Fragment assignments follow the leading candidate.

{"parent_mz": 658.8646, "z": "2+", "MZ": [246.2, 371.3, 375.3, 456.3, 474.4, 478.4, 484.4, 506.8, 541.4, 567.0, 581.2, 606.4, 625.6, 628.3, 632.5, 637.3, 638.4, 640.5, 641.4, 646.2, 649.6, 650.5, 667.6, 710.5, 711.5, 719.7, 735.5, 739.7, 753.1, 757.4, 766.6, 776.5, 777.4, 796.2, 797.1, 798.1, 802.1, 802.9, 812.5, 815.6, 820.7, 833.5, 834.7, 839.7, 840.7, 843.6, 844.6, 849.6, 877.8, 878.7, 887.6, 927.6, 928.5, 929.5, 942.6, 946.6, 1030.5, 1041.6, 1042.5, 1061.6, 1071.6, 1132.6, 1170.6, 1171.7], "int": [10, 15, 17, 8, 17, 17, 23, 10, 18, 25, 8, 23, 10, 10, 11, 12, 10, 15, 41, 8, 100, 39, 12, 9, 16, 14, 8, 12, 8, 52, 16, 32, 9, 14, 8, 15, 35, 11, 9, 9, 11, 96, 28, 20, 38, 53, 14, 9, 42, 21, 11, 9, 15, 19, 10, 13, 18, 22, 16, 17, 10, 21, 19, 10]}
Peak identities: prec-H2O++ (649.6) | y8 (833.5) | y7 (776.5) | y8 13C (834.7) | y11++ (567.0) | y5 (606.4) | b5 (484.4) | y11 (1132.6) | b9 (839.7) | b12 (1170.6) | b6 (541.4) | y4 (478.4) | y10 (1061.6) | b8 (711.5) | b4 (371.3) | y9 (946.6) | y2 (246.2) | b11 (1071.6) | b12 13C (1171.7) | y7 13C (777.4) | a5 (456.3)
Candidate: AIADLGGLQTMVK (confidence 99%)
Modified residues: none
Chemical formula: C57H101N15O18S
Calculated mass: 1315.7170 Da
Bonds covered: 9 of 12
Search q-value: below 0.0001

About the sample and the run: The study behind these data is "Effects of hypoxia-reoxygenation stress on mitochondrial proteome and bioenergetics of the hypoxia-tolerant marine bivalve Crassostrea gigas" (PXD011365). The material is from Magallana gigas. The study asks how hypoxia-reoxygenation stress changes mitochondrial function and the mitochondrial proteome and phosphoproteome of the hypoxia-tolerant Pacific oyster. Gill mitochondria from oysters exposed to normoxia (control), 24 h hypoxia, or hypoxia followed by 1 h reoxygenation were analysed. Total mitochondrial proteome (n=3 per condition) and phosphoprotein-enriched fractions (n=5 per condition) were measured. Conditions of this sample: material: gill mitochondria; extract: phosphoprotein-enriched mitochondrial proteins. Proteolysis was carried out with trypsin. Fragment masses are of low resolution, good to about 0.5 m/z.